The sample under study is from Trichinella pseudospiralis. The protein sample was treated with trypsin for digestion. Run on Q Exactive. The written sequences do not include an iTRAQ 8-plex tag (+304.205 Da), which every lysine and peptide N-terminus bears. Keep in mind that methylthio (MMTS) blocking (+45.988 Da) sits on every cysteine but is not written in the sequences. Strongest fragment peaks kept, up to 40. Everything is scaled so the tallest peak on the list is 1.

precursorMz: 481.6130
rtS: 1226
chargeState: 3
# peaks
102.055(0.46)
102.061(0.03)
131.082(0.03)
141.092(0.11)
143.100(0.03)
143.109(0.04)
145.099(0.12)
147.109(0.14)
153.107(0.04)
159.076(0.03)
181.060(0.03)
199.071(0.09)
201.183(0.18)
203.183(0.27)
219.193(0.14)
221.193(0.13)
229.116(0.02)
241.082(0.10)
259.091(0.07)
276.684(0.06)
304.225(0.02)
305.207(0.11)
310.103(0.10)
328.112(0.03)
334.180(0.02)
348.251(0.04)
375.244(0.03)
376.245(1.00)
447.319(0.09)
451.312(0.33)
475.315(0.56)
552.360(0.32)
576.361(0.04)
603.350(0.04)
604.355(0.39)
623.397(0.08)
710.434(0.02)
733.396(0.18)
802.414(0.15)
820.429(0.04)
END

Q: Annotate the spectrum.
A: 102.055 [immonium E], 131.082 [internal SA-CO], 159.076 [internal SA], 229.116 [internal VE], 241.082 [internal EE-H2O], 259.091 [internal EE], 276.684 [y2 2+], 305.207 [cleaved tag], 348.251 [a1], 376.245 [b1], 447.319 [a2], 451.312 [y1], 475.315 [b2], 552.360 [y2], 576.361 [a3], 604.355 [b3], 623.397 [y3], 710.434 [y4], 733.396 [b4], 802.414 [b5-H2O], 820.429 [b5]

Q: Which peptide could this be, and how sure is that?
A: AVEESATK, probability 0.99